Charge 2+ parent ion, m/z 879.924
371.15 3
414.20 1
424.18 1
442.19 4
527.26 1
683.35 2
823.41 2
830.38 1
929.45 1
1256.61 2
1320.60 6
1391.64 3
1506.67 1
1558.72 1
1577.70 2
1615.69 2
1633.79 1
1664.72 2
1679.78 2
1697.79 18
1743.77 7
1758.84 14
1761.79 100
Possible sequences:
1. LSSGFSLEDPQTHANR (prob. 60%)
Neutral mass: 1757.833 Da
Fragment matches:
371.15 3 ?
414.20 1 ?
424.18 1 ?
442.19 4 ?
527.26 1 ?
683.35 2 ?
823.41 2 y7
830.38 1 ?
929.45 1 ?
1256.61 2 ?
1320.60 6 ?
1391.64 3 ?
1506.67 1 ?
1558.72 1 y14
1577.70 2 ?
1615.69 2 ?
1633.79 1 ?
1664.72 2 ?
1679.78 2 ?
1697.79 18 ?
1743.77 7 ?
1758.84 14 precursor
1761.79 100 ?

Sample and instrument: The sample is from Mus musculus. The sample: treatment: proximity-dependent biotinylation of Lima1 interactors; extract: anti-biotin antibody enrichment of biotinylated peptides. Digest: trypsin. Recorded on timsTOF Pro. Processing: isotope clusters collapsed and converted to charge 1; other peaks left as measured.